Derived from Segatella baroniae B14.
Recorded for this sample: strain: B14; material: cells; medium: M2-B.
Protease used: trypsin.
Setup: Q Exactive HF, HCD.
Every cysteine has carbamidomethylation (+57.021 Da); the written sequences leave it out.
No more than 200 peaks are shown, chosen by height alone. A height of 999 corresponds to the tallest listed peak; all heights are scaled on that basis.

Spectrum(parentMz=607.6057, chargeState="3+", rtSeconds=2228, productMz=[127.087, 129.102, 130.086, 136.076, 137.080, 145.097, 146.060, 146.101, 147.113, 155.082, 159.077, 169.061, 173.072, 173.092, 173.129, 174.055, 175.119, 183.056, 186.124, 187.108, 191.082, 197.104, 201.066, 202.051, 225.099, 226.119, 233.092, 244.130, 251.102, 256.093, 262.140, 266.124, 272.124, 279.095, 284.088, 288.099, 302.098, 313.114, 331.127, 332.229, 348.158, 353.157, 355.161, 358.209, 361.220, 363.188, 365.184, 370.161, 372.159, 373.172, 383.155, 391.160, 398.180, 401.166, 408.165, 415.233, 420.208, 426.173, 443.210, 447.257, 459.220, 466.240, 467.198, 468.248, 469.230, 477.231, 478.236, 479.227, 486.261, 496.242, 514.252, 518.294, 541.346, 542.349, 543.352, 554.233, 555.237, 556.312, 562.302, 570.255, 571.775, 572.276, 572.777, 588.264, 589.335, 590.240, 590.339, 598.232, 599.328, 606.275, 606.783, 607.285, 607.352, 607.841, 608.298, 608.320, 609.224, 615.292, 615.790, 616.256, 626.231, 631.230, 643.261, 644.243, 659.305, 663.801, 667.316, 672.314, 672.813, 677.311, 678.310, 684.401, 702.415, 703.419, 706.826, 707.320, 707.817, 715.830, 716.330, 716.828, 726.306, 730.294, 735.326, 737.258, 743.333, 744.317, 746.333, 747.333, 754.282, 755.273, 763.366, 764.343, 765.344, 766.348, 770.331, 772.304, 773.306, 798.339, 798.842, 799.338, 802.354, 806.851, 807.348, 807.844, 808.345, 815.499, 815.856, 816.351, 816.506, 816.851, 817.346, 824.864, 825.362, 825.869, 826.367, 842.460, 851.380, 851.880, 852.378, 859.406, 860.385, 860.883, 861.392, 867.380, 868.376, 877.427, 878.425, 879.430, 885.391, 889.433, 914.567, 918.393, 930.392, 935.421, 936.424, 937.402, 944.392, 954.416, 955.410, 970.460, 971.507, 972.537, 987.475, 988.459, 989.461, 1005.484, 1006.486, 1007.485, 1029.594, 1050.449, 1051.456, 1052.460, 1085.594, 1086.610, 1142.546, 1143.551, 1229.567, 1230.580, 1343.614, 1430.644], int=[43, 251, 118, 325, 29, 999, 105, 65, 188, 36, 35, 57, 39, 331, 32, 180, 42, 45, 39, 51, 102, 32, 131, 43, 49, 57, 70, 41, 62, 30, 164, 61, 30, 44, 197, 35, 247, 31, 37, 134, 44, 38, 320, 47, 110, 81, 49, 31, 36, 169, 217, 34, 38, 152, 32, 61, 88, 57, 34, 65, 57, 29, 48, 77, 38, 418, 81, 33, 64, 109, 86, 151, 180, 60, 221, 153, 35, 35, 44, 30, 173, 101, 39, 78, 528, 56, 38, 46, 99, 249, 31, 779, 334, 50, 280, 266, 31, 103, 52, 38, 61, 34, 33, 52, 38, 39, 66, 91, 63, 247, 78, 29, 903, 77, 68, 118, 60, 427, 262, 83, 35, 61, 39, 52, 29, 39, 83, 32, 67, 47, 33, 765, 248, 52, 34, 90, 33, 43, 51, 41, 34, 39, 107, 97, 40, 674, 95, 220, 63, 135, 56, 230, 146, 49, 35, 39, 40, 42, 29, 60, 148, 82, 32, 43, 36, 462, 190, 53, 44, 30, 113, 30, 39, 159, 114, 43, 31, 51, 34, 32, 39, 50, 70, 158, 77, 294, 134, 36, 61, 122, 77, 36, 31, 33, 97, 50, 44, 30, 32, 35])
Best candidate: TAW(+31.99)SNSHQISAEGGTDK (90%)
Chemical formula: C74H113N23O31
Calculated monoisotopic mass: 1819.7973 Da
Precursor error: -1.1 ppm
Bond coverage: 15 of 16
Source protein: TonB-dependent receptor, plug (PBR_0363, D8DY14)
Position in protein: 328-344
Organism: Segatella baroniae
Measured neutral mass: 1819.795 Da
Order not fixed by the main ion series: A11-E12
Labelled peaks: {"129.10": "y1-H2O", "130.09": "y1-NH3", "145.10": "a2", "146.10": "a2 isotope", "147.11": "y1", "155.08": "b2-H2O", "159.08": "internal SA", "173.09": "b2", "197.10": "internal SH-CO", "225.10": "internal SH", "244.13": "y2-H2O", "262.14": "y2", "266.12": "internal HQ", "331.13": "internal GGTD", "353.16": "internal SHQ", "363.19": "y3", "391.16": "b3", "420.21": "y4", "426.17": "internal SNSH", "459.22": "y5-H2O", "466.24": "internal SHQI", "467.20": "internal NSHQ", "477.23": "y5", "478.24": "y5 isotope", "571.78": "y11^2", "572.28": "y11^2 isotope", "572.78": "y11^2 2nd isotope", "588.26": "y6-H2O", "615.29": "y12^2", "615.79": "y12^2 isotope", "659.31": "y7-H2O", "672.31": "y13^2", "672.81": "y13^2 isotope", "677.31": "y7", "678.31": "y7 isotope", "706.83": "y14-H2O^2", "707.32": "y14-NH3^2", "707.82": "y14-NH3^2 isotope", "715.83": "y14^2", "716.33": "y14^2 isotope", "716.83": "y14^2 2nd isotope", "746.33": "y8-H2O", "747.33": "y8-H2O isotope", "764.34": "y8", "765.34": "y8 isotope", "766.35": "y8 2nd isotope", "815.86": "y15-H2O^2", "816.35": "y15-NH3^2", "816.85": "y15-NH3^2 isotope", "817.35": "y15-NH3^2 2nd isotope", "824.86": "y15^2", "825.36": "y15^2 isotope", "825.87": "y15^2 2nd isotope", "826.37": "y15^2 3rd isotope", "851.38": "y16-H2O^2", "851.88": "y16-H2O^2 isotope", "852.38": "y16-H2O^2 2nd isotope", "860.39": "y16^2", "860.88": "y16^2 isotope", "861.39": "y16^2 2nd isotope", "877.43": "y9", "878.43": "y9 isotope", "879.43": "y9 2nd isotope", "944.39": "b8", "987.48": "y10-H2O", "988.46": "y10-NH3", "989.46": "y10-NH3 isotope", "1005.48": "y10", "1006.49": "y10 isotope", "1007.49": "y10 2nd isotope", "1142.55": "y11", "1143.55": "y11 isotope", "1229.57": "y12", "1230.58": "y12 isotope", "1343.61": "y13", "1430.64": "y14"}